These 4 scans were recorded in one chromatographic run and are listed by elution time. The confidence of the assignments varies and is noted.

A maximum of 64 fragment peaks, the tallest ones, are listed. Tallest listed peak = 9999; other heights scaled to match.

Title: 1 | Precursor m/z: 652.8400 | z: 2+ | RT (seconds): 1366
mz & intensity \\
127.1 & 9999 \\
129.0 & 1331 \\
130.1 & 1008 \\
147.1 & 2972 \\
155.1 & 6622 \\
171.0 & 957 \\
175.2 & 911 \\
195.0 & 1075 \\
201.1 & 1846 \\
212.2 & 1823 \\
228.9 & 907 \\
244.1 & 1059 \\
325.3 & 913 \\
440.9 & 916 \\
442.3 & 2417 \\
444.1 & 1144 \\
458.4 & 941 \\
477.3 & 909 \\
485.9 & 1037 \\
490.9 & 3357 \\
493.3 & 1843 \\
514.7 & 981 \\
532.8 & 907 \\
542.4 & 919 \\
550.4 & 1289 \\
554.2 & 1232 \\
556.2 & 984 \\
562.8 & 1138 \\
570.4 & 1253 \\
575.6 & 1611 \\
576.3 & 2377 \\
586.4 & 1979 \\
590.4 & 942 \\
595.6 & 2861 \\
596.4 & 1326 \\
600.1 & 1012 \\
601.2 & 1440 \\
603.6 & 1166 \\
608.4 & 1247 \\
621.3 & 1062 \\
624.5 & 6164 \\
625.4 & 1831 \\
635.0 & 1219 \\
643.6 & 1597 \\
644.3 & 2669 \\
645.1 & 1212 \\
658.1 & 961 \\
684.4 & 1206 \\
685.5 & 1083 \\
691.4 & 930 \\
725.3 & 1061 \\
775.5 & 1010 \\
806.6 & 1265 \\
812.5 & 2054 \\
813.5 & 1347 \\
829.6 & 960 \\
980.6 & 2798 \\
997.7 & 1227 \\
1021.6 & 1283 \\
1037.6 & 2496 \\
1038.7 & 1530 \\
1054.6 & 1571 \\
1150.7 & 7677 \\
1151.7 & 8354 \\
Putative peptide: GPP(+15.99)GPAGANGAPGLR, 75%; or none of these, 25%
Assigned peaks:
ion	m/z
a2	127.1
b2	155.1
y1	175.2
b4	325.3
y4	442.3
y11++	490.9
b6	493.3
b7	550.4
y6	570.4
b8	621.3
y14++	624.5
y7	684.4
y9	812.5
y9 isotope	813.5
y11	980.6
y12	1037.6
y12 isotope	1038.7
y13	1150.7

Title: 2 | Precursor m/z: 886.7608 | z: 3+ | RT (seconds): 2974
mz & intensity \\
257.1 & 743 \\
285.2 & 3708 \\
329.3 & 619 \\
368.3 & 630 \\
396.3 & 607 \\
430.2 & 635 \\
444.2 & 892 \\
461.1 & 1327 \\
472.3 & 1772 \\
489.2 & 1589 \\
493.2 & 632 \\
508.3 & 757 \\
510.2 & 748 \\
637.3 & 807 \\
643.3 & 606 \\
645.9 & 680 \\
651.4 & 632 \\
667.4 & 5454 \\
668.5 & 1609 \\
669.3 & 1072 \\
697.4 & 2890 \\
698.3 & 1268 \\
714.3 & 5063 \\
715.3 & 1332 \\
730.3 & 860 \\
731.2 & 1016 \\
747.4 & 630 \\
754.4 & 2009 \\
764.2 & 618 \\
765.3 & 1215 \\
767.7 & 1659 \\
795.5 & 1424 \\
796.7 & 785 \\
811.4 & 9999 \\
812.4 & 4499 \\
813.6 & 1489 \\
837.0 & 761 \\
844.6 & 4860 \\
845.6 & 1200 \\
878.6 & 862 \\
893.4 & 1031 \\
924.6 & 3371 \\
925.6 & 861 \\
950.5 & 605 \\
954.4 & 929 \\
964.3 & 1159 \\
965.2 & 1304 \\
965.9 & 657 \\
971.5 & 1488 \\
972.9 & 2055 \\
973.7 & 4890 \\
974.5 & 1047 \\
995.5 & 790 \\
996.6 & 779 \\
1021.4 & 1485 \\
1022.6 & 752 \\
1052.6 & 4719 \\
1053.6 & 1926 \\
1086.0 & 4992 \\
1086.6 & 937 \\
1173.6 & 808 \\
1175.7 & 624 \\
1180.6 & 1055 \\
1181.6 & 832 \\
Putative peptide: GFP(+15.99)GNPGAP(+15.99)GSPGPAGQQGAIGSP(+15.99)GPAGPR, 60%; or none of these, 40%
Assigned peaks:
ion	m/z
y3	329.3
b5-NH3	472.3
b5	489.2
b7	643.3
y7	667.4
y7 isotope	668.5
b8-NH3	697.4
b8-NH3 isotope	698.3
b8	714.3
b8 isotope	715.3
y8	754.4
y17++	767.7
y9	811.4
y9 isotope	812.4
y19++	844.6
y10 or b21++	924.6
b11-NH3	954.4
b11	971.5
y22++	972.9
y11	995.5
y12	1052.6
y12 isotope	1053.6
y25++	1086.0
y13	1180.6
y13 isotope	1181.6

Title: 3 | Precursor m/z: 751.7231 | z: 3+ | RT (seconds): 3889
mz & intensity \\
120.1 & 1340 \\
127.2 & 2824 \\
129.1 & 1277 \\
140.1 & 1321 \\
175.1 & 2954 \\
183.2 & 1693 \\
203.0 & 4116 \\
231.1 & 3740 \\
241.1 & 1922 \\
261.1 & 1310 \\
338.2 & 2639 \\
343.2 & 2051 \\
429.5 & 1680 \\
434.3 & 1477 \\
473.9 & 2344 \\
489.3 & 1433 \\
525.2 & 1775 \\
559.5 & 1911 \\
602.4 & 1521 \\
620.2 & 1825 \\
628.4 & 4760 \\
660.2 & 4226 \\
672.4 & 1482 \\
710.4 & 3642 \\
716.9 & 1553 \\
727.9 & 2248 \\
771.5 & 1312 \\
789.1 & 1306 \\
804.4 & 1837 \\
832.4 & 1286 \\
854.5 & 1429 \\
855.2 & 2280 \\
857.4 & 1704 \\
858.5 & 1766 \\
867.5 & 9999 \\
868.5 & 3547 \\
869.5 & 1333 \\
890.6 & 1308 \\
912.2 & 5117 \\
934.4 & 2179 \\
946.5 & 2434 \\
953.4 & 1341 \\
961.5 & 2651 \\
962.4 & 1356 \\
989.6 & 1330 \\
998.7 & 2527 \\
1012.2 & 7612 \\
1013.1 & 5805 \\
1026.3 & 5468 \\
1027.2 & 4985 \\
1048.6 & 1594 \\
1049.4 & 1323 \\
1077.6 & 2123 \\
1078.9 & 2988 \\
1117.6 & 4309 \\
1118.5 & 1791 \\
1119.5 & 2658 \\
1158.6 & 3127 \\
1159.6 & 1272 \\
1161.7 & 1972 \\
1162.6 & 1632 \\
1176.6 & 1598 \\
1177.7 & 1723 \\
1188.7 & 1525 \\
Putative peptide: ETPGRPPDPTGAPLPGPTGDPVK, 80%; or none of these, 20%
Assigned peaks:
ion	m/z
y1-H2O	129.1
a2	203.0
b2	231.1
y3	343.2
y9++	434.3
b6-H2O	620.2
b13-H2O++	628.4
b8-H2O	832.4
y18++	857.4
y9	867.5
y9 isotope	868.5
y21++	1012.2
b10	1048.6
y11	1077.6
b12	1176.6

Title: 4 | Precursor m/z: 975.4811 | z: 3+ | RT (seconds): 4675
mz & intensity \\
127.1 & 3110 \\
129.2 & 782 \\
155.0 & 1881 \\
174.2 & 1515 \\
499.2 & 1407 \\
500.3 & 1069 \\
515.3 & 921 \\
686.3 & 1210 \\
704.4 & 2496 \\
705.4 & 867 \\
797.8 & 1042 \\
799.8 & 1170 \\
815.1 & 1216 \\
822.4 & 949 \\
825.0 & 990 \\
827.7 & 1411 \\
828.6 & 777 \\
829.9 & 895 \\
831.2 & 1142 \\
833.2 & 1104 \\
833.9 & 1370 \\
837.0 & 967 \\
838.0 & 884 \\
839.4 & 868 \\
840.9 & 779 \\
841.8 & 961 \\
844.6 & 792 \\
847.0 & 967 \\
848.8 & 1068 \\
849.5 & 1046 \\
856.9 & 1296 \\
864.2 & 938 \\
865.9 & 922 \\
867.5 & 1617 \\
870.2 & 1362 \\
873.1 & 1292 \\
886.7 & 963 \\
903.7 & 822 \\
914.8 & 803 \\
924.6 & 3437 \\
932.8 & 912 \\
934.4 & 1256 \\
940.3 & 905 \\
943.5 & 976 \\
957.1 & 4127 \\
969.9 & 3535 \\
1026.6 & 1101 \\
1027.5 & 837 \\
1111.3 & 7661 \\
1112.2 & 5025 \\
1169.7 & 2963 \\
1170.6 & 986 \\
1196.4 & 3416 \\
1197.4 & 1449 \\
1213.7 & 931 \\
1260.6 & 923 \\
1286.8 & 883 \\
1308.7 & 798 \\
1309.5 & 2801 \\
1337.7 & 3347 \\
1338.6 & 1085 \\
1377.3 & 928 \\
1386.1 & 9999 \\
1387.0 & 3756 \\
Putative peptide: GPPGPQGLPGLAGTAGEP(+15.99)GRDGNPGSDGLPGR, 15%; or GPPGPQGLP(+15.99)GLAGTAGEPGRDGNPGSDGLPGR, 10%; or GPPGPQGLPGLAGTAGEPGRDGNP(+15.99)GSDGLPGR, 5%; or none of these, 70%
Assigned peaks, taking the likeliest candidate:
ion	m/z
a2	127.1
b2	155.0
y5	499.2
b8-H2O	686.3
b8	704.4
b8 isotope	705.4
y17++	827.7
y27+++	840.9
y28+++	873.1
y30+++	924.6
y11 or b23-H2O++	1026.6
y24++	1111.3
y26++	1196.4
b27++	1213.7
y27++	1260.6
y28++	1308.7
y30++	1386.1

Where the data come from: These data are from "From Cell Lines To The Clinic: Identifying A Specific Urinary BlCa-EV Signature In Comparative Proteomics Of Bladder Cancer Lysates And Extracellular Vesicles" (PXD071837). The analysed material came from Homo sapiens. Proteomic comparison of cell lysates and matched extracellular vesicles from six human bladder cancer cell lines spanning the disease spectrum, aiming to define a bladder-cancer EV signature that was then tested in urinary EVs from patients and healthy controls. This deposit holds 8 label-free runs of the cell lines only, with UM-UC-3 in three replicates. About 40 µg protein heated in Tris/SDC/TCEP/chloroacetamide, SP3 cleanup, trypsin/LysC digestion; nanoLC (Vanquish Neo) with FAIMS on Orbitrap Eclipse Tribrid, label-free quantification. Digest: trypsin. Fragmentation was carried out by HCD, with Orbitrap Eclipse as the instrument. Fragment tolerance: 0.5 m/z.